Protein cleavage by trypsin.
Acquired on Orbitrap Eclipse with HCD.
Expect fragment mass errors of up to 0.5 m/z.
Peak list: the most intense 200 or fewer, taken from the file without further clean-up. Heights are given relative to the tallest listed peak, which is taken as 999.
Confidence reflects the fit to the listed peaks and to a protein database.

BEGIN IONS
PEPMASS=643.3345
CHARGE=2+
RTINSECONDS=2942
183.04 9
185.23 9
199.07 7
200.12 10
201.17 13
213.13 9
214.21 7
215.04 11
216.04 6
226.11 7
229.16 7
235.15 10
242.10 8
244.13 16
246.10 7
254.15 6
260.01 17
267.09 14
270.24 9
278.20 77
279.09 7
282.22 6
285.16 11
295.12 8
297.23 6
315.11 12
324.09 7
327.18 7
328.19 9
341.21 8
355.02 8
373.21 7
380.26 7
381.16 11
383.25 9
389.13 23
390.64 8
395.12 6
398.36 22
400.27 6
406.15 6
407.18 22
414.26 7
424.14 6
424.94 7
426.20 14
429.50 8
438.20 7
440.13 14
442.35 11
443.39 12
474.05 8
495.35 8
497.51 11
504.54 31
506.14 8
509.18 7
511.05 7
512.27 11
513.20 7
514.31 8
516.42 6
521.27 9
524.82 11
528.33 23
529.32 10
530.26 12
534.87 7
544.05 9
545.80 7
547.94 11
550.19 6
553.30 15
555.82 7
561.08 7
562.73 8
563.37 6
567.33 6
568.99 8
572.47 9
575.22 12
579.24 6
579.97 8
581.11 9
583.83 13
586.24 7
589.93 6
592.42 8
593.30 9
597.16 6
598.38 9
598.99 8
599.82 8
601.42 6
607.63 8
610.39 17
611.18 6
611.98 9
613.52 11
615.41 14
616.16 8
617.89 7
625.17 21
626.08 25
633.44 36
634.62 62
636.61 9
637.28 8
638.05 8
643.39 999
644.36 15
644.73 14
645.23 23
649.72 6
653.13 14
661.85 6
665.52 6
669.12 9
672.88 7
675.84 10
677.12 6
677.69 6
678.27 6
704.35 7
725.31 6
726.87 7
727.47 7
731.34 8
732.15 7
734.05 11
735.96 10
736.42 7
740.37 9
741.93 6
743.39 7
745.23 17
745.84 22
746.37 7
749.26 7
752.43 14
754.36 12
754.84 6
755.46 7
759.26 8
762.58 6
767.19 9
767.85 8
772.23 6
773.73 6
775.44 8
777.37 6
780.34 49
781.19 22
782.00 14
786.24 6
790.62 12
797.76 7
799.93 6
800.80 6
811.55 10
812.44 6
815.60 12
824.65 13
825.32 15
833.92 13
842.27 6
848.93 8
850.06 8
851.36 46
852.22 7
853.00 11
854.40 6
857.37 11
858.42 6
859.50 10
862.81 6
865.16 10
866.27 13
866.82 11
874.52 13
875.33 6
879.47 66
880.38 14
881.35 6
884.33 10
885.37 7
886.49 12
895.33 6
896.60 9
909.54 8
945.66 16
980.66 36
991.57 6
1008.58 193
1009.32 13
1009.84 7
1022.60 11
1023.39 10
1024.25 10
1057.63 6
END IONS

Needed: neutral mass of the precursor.
From (m/z − 1.00728) × 2 we get 1284.654 Da.

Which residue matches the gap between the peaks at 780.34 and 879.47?
Observed 99.13, residue mass 99.07, matched to valine (V).

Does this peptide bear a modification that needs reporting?
No reportable modification.

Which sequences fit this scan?
RIAYEFVEMK (99%)

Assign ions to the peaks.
[(1008.58, "b8"), (278.20, "y2"), (879.47, "b7"), (634.62, "p-H2O 2+"), (780.34, "b6"), (633.44, "b5"), (980.66, "a8"), (504.54, "b4"), (389.13, "y3-H2O"), (407.18, "y3"), (781.19, "b6 iso1"), (945.66, "y7"), (880.38, "b7 iso1"), (270.24, "b2")]

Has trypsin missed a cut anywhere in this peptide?
Missed sites: 1, after R1.

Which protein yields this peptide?
Adenosine deaminase (Ada, P03958), residues 81 to 90.

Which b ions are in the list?
b2, b4, b5, b6, b7 and b8.